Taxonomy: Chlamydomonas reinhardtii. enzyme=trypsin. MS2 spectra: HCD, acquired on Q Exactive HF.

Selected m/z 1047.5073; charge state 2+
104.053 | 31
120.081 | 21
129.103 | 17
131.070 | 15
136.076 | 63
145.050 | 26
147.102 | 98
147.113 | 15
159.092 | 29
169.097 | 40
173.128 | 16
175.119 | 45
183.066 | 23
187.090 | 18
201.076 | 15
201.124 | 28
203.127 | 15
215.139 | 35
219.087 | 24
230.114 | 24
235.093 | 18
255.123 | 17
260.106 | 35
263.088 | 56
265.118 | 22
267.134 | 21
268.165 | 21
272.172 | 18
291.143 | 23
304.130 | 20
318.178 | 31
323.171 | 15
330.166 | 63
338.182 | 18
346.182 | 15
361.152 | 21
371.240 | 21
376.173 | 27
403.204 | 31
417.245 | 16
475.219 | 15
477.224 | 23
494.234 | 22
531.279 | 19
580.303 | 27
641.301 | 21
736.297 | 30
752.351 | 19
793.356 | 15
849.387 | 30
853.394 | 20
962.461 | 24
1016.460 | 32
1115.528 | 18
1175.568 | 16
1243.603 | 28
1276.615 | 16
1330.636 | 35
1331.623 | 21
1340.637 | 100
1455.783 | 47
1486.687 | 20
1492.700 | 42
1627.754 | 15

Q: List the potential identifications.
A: MQTQISETNVILSMDNNR
Conf.: 0.99
Close rivals: nothing close

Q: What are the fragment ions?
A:
104.053,imm(M)
175.119,y1
260.106,b2
361.152,b3
403.204,y3
531.279,y9(2+)
736.297,y6
849.387,y7
962.461,y8
1175.568,y10
1276.615,y11
1492.700,y13